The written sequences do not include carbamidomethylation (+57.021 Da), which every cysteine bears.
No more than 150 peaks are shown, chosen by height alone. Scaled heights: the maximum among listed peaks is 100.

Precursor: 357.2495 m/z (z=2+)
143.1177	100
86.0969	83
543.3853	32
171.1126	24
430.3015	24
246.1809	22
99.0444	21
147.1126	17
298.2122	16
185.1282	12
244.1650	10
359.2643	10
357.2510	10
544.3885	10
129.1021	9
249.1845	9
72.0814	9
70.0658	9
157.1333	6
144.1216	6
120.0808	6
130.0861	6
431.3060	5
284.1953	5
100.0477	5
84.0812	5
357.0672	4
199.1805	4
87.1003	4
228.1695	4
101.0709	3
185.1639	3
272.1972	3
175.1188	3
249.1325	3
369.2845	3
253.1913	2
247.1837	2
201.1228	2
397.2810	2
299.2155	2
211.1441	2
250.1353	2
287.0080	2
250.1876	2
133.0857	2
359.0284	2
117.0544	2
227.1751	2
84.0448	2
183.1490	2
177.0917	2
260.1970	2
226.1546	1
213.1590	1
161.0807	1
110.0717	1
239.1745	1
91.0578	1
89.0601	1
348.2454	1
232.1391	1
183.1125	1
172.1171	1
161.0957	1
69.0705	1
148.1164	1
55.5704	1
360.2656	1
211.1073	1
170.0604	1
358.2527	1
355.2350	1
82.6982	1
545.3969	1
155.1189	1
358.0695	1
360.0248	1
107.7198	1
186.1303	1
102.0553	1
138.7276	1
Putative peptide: GLLAIVK [98%]
Formula: C34H64N8O8
Precursor error: -0.4 ppm
Intensity explained: 79%
Bond coverage: 5 of 6
Measured neutral mass: 712.484 Da
Order not shown by the fragments: G1-L2
Assignments: 72.08 is immonium V; 84.08 is immonium K-17; 86.10 is immonium L/I; 87.10 is immonium L/I iso1; 129.10 is y1-18; 130.09 is y1-17; 143.12 is a2; 144.12 is a2 iso1; 147.11 is y1; 148.12 is y1 iso1; 157.13 is LA-28 internal; 171.11 is b2; 172.12 is b2 iso1; 185.13 is LA internal; 185.16 is IV-28 internal; 186.13 is LA internal iso1; 199.18 is LL-28 internal; 213.16 is IV internal; 227.18 is LL internal; 228.17 is y2-18; 246.18 is y2; 247.18 is y2 iso1; 272.20 is y5^2; 284.20 is b3; 298.21 is LLA internal; 299.22 is LLA internal iso1; 348.25 is precursor-18^2; 355.24 is b4; 357.25 is precursor^2; 359.26 is y3; 360.27 is y3 iso1; 397.28 is LAIV internal; 430.30 is y4; 431.31 is y4 iso1; 543.39 is y5; 544.39 is y5 iso1; 545.40 is y5 iso2

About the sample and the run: Sample species: Nasonia vitripennis. The protein sample was treated with trypsin for digestion. The peptides were measured on Q Exactive HF.